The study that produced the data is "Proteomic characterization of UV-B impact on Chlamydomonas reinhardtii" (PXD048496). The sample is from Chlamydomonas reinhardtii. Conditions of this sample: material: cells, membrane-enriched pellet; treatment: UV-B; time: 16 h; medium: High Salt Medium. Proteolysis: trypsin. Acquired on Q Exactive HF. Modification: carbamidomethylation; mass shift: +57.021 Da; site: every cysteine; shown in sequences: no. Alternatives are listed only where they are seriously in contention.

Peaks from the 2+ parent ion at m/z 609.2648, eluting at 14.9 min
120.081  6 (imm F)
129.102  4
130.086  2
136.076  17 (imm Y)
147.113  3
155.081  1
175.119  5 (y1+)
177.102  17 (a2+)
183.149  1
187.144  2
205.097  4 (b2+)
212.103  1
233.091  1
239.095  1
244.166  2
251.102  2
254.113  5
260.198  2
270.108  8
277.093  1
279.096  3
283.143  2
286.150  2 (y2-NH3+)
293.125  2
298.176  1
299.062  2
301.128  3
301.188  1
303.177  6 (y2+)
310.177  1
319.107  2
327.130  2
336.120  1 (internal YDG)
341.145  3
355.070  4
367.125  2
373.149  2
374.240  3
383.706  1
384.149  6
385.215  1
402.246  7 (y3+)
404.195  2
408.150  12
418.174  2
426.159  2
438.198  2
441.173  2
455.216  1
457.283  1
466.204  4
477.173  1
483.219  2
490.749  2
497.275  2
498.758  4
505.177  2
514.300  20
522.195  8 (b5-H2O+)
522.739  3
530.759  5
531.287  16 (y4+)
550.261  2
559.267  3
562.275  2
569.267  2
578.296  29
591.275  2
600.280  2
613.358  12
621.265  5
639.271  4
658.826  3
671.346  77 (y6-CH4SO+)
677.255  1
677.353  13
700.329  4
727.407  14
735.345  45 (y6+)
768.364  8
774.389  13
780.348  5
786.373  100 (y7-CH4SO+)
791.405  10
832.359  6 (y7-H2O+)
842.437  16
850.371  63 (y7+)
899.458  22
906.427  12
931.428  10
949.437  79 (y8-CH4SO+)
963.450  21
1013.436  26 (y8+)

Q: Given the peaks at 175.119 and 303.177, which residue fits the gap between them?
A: The spacing of 128.058 matches glutamine (Q), whose residue mass is 128.059.

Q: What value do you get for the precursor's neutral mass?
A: The value is 1216.515 Da, the product of (m/z − 1.00728) and 2.

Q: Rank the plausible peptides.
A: GFYDGM[Oxidation]EVQR
How sure: 0.99

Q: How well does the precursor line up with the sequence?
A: The computed m/z is 609.2664; the error is therefore -2.6 ppm.

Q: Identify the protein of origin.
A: peptidylprolyl isomerase (CHLRE_03g189800v5, A8IRU6), residues 262 to 271.

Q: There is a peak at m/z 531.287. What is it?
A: The ion y4+ accounts for m/z 531.287: the last 4 residues (EVQR), charge 1+.

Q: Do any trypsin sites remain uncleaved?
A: No missed cleavages.